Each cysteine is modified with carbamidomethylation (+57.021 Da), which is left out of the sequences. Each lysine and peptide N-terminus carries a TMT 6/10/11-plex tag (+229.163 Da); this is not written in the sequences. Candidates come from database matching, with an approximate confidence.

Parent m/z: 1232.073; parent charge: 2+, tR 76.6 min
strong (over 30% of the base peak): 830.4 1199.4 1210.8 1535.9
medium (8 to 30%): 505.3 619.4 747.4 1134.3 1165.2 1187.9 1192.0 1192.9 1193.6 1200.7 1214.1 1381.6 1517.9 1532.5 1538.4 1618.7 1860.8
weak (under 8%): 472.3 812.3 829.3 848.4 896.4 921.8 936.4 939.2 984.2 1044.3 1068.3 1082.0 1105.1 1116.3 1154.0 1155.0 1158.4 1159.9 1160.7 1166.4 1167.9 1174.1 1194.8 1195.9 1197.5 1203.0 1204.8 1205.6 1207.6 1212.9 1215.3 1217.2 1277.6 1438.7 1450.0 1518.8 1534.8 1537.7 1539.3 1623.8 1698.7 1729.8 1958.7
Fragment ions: b_2+ 472.3; y_2+ 505.3; b_3+ 619.4; b_4+ 747.4; b_5-H3PO4+ 830.4; y_8+ 1197.5; y_10+ 1381.6; y_11+ 1438.7; y_12-H2O+ 1517.9; y_12+ 1535.9; y_13-H3PO4+ 1618.7; y_13-H2O+ 1698.7; b_15-H3PO4+ 1860.8; b_15+ 1958.7
Best match: ELFQT[+79.9663]PGPSEESMTDEK (0.90) or ELFQTPGPS[+79.9663]EESMTDEK (0.05)
Positional isomers that this scan does not fully resolve.
PTMs: phosphorylation on T5
Calculated mass: 2462.1330 Da
Bonds covered: 8 of 16
Taxon: Homo sapiens
Residues whose order the peaks leave open: E1-L2, P8-S9, E10-D15, E16-K17

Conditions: Organism of origin: Homo sapiens. Sample details: strain: HEK293T; material: cells; extract: phosphopeptide enrichment (Fe-NTA); fraction: 4. Digestion of the proteins employed trypsin. Acquisition: CID on Orbitrap Fusion Lumos. The fragment scans are low resolution (about ±0.5 m/z).